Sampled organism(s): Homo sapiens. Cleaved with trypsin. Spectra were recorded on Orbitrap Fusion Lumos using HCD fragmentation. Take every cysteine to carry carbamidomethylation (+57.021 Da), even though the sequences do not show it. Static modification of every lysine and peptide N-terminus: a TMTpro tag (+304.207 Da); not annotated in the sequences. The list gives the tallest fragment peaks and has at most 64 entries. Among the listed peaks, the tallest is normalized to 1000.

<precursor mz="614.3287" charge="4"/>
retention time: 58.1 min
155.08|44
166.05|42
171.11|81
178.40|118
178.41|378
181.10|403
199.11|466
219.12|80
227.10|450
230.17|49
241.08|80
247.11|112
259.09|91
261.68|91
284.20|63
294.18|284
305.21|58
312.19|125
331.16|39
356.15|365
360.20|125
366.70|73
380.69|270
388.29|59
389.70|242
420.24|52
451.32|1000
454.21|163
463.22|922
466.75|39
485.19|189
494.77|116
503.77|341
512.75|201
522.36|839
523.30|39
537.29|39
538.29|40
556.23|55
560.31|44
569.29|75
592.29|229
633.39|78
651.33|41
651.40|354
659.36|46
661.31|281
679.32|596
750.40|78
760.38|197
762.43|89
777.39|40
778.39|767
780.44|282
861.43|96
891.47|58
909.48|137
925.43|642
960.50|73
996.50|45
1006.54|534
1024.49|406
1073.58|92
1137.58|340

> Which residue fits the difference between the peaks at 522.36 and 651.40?
The peaks are 129.04 apart, matching glutamate (E) with residue mass 129.04.

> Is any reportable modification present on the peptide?
Yes. To be listed: oxidation on M6.

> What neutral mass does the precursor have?
2453.286 Da, where the mass equals 4 times (m/z − 1.00728).

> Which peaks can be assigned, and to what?
451.32 y1, 522.36 y2, 261.68 y2 2+, 651.40 y3, 780.44 y4, 909.48 y5, 1006.54 y6, 503.77 y6 2+, 560.31 y7 2+, 659.36 y9 2+, 420.24 b1, 592.29 b3, 679.32 b4, 778.39 b5, 925.43 b6, 1024.49 b7, 1137.58 b8, 633.39 y3-H2O, 762.43 y4-H2O, 891.47 y5-H2O, 494.77 y6-H2O 2+, 661.31 b4-H2O, 760.38 b5-H2O, 861.43 b6-CH4SO, 960.50 b7-CH4SO, 1073.58 b8-CH4SO, 651.33 a4, 750.40 a5, 996.50 a7, 171.11 int. PT-CO, 181.10 int. PT-H2O, 199.11 int. PT, 219.12 int. VM[+15.9949]-CO, 227.10 int. PE, 241.08 int. EE-H2O, 247.11 int. VM[+15.9949], 259.09 int. EE, 294.18 int. LPT-H2O, 312.19 int. LPT, 356.15 int. PEE, 360.20 int. M[+15.9949]VL, 485.19 int. PEEE, 538.29 int. PTIPE, 556.23 int. PEEEA, 305.21 cleaved tag

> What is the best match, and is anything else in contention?
DGDSVM[+15.9949]VLPTIPEEEAK [confident]

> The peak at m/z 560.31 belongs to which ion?
m/z 560.31 = y7 2+; the last 7 residues (IPEEEAK), charge 2+.

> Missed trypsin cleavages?
None present.

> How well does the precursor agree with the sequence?
The calculated m/z comes out at 614.3287, for an error of 0.0 ppm.

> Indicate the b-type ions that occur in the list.
b1, b3, b4, b5, b6, b7 and b8.